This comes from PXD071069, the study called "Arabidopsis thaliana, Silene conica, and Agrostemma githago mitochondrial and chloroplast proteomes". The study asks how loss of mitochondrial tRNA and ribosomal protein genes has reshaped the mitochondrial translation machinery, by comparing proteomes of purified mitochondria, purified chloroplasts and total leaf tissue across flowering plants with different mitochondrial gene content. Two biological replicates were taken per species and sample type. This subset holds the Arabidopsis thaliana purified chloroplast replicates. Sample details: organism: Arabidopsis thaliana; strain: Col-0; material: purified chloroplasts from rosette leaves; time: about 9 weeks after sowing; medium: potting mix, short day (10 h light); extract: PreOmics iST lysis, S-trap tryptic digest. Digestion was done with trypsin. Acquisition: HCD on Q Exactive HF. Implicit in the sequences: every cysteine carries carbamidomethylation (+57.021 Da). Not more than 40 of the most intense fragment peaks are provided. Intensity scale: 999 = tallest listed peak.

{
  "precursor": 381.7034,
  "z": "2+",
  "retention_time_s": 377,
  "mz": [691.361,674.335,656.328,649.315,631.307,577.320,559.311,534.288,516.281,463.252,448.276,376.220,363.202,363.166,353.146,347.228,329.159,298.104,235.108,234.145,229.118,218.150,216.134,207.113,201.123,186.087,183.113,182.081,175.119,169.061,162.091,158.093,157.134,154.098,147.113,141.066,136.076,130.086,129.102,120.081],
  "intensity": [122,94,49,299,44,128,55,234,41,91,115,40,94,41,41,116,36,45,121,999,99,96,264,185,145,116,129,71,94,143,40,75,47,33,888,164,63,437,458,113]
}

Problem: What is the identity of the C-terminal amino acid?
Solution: K = lysine.

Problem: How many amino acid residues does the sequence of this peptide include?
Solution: Residue count: 8.

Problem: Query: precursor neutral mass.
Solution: 761.392 Da, from (m/z − 1.00728) × 2.

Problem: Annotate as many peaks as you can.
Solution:
147.113 y1 +K
218.150 y2 +A
376.220 y4 +GT
463.252 y5 +S
534.288 y6 +A
649.315 y7 +D
229.118 b2 +LD
129.102 y1-18
130.086 y1-17
516.281 y6-18
631.307 y7-18
201.123 a2

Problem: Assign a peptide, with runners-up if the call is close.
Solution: LDASGTAK (high, 98%)
Probable second peptide in the scan: ANETISK, 2+, precursor 381.70. Ions: b2 186.087, y2 234.145, y3 347.228, y4 448.276, y5 577.320, y6 691.361